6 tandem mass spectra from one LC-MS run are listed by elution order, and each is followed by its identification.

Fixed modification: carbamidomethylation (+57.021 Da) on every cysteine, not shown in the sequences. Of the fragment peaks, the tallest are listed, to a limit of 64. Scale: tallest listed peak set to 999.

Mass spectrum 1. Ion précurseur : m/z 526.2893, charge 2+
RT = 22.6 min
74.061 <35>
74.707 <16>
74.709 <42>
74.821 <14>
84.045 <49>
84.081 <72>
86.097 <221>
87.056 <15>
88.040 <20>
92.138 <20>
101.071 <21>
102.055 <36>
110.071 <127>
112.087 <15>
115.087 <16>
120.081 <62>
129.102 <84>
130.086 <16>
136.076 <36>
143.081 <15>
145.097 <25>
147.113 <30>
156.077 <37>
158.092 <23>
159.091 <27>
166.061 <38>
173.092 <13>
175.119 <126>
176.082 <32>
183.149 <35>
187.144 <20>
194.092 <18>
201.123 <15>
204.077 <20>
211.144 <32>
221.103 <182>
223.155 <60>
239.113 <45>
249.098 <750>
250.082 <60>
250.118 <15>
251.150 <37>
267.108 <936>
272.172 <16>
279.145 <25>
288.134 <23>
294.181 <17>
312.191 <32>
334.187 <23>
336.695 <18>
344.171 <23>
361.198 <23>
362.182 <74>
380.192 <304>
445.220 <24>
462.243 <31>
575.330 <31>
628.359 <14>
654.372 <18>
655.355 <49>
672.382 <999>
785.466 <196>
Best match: EHIPLTWR
Estimated probability: 0.99
Peaks accounted for: 175.119 y1; 361.198 y2; 462.243 y3; 575.330 y4; 672.382 y5; 336.695 y5²⁺; 785.466 y6; 267.108 b2; 380.192 b3; 158.092 y1-NH3; 344.171 y2-NH3; 445.220 y3-NH3; 654.372 y5-H2O; 655.355 y5-NH3; 249.098 b2-H2O; 362.182 b3-H2O; 102.055 a1; 239.113 a2; 183.149 internal-IP-CO; 211.144 internal-IP; 223.155 internal-HI-CO; 251.150 internal-HI; 288.134 internal-TW; 294.181 internal-PLT-H2O; 312.191 internal-PLT; 74.061 immonium T; 84.045 immonium E-H2O; 86.097 immonium L/I; 110.071 immonium H; 112.087 immonium R-NH3; 159.091 immonium W

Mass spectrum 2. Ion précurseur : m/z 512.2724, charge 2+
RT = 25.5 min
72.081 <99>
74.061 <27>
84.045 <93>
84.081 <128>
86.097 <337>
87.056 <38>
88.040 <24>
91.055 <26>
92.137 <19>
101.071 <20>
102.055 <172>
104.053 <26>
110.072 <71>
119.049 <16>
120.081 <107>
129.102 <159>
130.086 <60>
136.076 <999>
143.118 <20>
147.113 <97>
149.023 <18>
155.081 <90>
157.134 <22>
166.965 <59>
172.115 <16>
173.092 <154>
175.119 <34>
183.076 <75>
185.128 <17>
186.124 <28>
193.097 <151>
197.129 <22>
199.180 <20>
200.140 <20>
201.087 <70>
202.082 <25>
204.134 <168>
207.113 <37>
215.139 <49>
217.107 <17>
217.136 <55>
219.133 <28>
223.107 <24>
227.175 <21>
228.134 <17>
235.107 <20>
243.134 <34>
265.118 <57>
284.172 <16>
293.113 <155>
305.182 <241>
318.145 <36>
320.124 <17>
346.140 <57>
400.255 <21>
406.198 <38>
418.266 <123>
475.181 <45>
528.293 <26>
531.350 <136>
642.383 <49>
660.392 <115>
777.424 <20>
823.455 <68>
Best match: EAYELLTGK
Estimated probability: 0.99
Peaks accounted for: 147.113 y1; 204.134 y2; 305.182 y3; 418.266 y4; 531.350 y5; 660.392 y6; 823.455 y7; 201.087 b2; 129.102 y1-H2O; 130.086 y1-NH3; 186.124 y2-H2O; 400.255 y4-H2O; 642.383 y6-H2O; 183.076 b2-H2O; 346.140 b3-H2O; 475.181 b4-H2O; 102.055 a1; 173.092 a2; 197.129 internal-LT-H2O; 199.180 internal-LL-CO; 207.113 internal-AY-CO; 215.139 internal-LT; 227.175 internal-LL; 235.107 internal-AY; 243.134 internal-EL; 265.118 internal-YE-CO; 293.113 internal-YE; 406.198 internal-YEL; 74.061 immonium T; 84.045 immonium E-H2O; 84.081 immonium K-NH3; 86.097 immonium L/I; 136.076 immonium Y

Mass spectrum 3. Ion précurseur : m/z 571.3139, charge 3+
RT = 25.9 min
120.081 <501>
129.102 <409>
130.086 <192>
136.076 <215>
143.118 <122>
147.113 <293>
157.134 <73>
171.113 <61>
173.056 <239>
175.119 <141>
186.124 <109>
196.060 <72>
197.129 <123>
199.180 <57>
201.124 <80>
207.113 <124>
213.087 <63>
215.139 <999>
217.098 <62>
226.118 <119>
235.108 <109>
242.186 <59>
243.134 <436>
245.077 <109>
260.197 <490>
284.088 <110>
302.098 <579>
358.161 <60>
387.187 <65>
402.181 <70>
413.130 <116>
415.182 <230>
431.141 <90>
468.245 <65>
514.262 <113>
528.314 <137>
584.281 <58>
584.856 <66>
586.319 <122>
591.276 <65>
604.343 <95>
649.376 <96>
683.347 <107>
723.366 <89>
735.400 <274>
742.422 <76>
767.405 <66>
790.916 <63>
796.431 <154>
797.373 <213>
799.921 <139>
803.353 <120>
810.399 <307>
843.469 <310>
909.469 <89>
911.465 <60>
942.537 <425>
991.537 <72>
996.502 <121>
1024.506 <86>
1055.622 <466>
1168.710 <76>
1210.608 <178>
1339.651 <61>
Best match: LEGDEIIVTRPNDLK
Estimated probability: 0.99
Peaks accounted for: 147.113 y1; 260.197 y2; 586.319 y5; 742.422 y6; 843.469 y7; 942.537 y8; 1055.622 y9; 528.314 y9²⁺; 1168.710 y10; 584.856 y10²⁺; 649.376 y11²⁺; 735.400 y13²⁺; 799.921 y14²⁺; 243.134 b2; 415.182 b4; 129.102 y1-H2O; 130.086 y1-NH3; 242.186 y2-H2O; 790.916 y14-H2O²⁺; 215.139 a2; 387.187 a4; 173.056 internal-GD; 201.124 internal-VT; 245.077 internal-DE; 284.088 internal-EGD-H2O; 302.098 internal-EGD; 358.161 internal-DEI; 431.141 internal-EGDE

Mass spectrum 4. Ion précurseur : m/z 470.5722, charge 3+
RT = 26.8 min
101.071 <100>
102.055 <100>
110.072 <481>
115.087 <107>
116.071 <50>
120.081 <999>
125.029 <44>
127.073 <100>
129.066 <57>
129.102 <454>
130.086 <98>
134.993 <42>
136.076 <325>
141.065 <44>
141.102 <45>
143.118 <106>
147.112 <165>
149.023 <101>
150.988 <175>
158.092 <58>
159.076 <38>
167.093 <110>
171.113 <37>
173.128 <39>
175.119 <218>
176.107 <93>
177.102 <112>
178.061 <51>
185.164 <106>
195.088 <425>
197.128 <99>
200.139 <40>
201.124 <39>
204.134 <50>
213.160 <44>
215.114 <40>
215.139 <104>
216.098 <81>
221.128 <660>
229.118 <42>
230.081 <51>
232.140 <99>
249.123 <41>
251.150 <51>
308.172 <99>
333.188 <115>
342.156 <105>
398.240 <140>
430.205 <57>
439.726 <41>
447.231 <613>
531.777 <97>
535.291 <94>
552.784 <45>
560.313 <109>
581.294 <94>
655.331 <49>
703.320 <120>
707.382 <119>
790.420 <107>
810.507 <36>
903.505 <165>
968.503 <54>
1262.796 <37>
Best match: TFGHLM(ox)FINTGR
Estimated probability: 0.99
Peaks accounted for: 175.119 y1; 232.140 y2; 333.188 y3; 447.231 y4; 560.313 y5; 707.382 y6; 552.784 y9²⁺; 581.294 y10²⁺; 249.123 b2; 703.320 b6; 158.092 y1-NH3; 215.114 y2-NH3; 430.205 y4-NH3; 790.420 y7-CH4SO; 903.505 y8-CH4SO; 221.128 a2; 141.065 internal-TG-H2O; 159.076 internal-TG; 167.093 internal-GH-CO; 195.088 internal-GH; 216.098 internal-NT; 251.150 internal-HL; 308.172 internal-GHL; 342.156 internal-FGH; 110.072 immonium H; 120.081 immonium F

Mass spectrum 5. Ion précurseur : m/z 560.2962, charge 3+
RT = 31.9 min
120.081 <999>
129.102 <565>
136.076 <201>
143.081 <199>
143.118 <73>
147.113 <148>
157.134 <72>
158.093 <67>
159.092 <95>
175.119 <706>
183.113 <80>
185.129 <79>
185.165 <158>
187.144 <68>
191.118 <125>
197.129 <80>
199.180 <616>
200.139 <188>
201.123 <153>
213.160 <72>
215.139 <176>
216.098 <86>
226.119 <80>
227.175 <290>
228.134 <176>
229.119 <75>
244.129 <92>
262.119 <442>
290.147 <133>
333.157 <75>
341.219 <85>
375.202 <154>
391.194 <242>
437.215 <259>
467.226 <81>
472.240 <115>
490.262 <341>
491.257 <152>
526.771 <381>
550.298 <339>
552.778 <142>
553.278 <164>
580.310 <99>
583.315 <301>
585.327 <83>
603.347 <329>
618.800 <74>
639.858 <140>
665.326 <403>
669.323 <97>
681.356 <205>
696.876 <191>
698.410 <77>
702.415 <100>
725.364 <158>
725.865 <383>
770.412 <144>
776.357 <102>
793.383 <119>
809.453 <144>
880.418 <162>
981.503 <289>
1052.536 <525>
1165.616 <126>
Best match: ILKDDLTSQDLFDR
Estimated probability: 0.99
Peaks accounted for: 175.119 y1; 290.147 y2; 437.215 y3; 550.298 y4; 665.326 y5; 793.383 y6; 880.418 y7; 227.175 b2; 585.327 b5; 698.410 b6; 158.093 y1-NH3; 776.357 y6-NH3; 199.180 a2; 472.240 internal-LKDD; 120.081 immonium F

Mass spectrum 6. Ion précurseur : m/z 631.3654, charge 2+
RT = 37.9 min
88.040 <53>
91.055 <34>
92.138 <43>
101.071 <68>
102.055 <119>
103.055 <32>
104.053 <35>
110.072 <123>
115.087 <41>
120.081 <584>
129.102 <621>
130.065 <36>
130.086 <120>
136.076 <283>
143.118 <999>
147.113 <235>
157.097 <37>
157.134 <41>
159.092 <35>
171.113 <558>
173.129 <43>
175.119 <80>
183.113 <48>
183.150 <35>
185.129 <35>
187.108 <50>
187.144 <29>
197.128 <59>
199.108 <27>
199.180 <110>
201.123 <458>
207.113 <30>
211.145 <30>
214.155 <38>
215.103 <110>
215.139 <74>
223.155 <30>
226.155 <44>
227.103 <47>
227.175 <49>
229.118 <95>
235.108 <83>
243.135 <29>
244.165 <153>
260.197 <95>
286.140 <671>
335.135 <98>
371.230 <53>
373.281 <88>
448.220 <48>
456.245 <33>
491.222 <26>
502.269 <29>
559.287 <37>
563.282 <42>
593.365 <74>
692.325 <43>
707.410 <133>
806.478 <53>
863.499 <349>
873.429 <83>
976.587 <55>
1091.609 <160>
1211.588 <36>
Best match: AVDIGVNGYLLK
Estimated probability: 0.99
Peaks accounted for: 147.113 y1; 260.197 y2; 373.281 y3; 593.365 y5; 707.410 y6; 806.478 y7; 863.499 y8; 976.587 y9; 1091.609 y10; 171.113 b2; 286.140 b3; 456.245 b5; 129.102 y1-H2O; 130.086 y1-NH3; 143.118 a2; 157.097 internal-GV; 187.108 internal-VD-CO; 199.180 internal-LL-CO; 201.123 internal-DI-CO; 215.103 internal-VD; 227.175 internal-LL; 229.118 internal-DI; 335.135 internal-NGY; 448.220 internal-NGYL; 88.040 immonium D; 136.076 immonium Y

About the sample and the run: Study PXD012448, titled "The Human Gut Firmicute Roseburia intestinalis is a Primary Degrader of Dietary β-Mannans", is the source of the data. The biological source of the sample is Roseburia intestinalis L1-82. Sample conditions: strain: L1-82; genome: PRJNA30005; medium: YCFA with 0.5% acetylated galactoglucomannan; time: mid-exponential phase. The peptides come from proteins digested with trypsin. Acquired on Q Exactive with HCD.